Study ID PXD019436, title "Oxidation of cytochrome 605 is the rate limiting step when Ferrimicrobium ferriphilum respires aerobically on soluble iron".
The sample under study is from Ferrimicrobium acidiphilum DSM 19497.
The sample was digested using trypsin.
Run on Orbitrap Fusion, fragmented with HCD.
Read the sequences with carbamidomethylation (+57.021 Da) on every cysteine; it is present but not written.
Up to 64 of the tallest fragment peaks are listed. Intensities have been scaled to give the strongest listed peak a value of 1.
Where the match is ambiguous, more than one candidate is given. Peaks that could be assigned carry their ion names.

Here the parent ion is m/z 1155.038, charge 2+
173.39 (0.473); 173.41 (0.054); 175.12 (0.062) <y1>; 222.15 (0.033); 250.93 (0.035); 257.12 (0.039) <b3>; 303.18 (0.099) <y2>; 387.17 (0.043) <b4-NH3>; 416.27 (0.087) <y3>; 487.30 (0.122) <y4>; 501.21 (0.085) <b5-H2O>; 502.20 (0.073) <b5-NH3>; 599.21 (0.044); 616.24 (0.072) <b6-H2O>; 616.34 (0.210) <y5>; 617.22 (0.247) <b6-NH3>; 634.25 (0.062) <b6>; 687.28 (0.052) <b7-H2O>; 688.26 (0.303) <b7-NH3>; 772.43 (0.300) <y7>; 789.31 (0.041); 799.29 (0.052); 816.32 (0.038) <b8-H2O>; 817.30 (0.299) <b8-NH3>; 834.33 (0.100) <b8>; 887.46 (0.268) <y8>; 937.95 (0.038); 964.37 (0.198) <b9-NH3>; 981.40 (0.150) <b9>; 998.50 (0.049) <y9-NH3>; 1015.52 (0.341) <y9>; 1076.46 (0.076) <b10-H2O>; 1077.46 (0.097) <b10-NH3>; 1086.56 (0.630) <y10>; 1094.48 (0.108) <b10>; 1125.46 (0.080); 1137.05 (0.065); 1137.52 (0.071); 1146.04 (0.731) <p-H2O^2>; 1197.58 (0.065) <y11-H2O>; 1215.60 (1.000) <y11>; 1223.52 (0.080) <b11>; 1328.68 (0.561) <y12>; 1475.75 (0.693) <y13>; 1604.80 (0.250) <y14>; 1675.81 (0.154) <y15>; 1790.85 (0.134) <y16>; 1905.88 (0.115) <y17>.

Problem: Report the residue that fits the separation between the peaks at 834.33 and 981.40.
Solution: Measured gap 147.07 versus residue mass 147.07: a match to phenylalanine (F).

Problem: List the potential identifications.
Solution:
1. QAGFDDAEFIEAQDGVEALQR (0.99)

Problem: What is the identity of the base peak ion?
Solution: The ion at m/z 1215.60 is y11, corresponding to the last 11 residues (EAQDGVEALQR), charge 1+.

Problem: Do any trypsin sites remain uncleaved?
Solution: No, none.

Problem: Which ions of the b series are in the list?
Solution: b3, b6, b8, b9, b10 and b11.

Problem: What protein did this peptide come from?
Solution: Response regulatory domain-containing protein (FEAC_12440, A0A0D8FUG8), residues 22 to 42.